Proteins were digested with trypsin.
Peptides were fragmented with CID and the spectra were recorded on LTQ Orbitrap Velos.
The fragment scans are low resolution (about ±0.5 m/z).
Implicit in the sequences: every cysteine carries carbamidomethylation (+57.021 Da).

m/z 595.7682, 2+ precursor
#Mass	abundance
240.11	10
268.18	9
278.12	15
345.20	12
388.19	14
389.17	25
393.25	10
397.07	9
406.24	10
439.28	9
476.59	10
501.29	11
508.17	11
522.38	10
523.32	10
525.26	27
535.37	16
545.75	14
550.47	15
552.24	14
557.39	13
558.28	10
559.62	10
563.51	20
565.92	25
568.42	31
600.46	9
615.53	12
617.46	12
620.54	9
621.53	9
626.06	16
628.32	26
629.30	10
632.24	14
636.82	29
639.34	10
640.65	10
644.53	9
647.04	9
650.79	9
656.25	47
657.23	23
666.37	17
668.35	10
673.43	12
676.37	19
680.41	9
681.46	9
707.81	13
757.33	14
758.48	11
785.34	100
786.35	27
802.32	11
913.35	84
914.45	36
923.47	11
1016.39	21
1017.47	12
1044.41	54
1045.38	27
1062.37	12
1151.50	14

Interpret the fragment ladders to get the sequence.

The precursor's neutral mass is 1189.522 Da, given m/z 595.7682 and charge 2+.

y ladder (C-terminus first), start = water + proton (19.018):
y2 278.12: +259.10 = possibly C(+57.02) + V, or K/Q + M
y3 406.24: +128.12 = K/Q
y4 535.37: +129.13 = E
y5 666.37: +131.00 = M
y7 923.47: +257.10 = possibly A + W, or C(+57.02) + P, or E + K/Q, or R + T
Last y ion to whole peptide (MH+): 267.06 = residues not identified by this step

The b ions, taken from the N-terminus, build up from a proton (1.007):
b ion 268.18: +267.17 = residues not identified by this step
b ion 397.07: +128.89 = E
b ion 525.26: +128.19 = K/Q
b ion 656.25: +130.99 = M
b ion 785.34: +129.09 = E
b ion 913.35: +128.01 = K/Q
b ion 1044.41: +131.06 = M
From the final b ion to the full peptide (MH+, water subtracted): 128.11 = K/Q

Putting the steps together: [267.17]E(K/Q)ME(K/Q)M(K/Q). This is not a full sequence.

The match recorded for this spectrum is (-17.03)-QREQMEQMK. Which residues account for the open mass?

(-17.03)-QR weighs 267.133, for the gap of 267.17.
Peptide mass: 1189.522 Da (calculated).

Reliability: near certain
Marked peaks:
y2: 278.12
y3: 406.24
y4: 535.37
y5: 666.37
y7: 923.47
b2: 268.18
b3: 397.07
b4: 525.26
b5: 656.25
b6: 785.34
b7: 913.35
b8: 1044.41
y3-H2O: 388.19
b4-NH3: 508.17
a2: 240.11
a5: 628.32
a6: 757.33
b5 isotope: 657.23
b6 isotope: 786.35
b7 isotope: 914.45
b8 isotope: 1045.38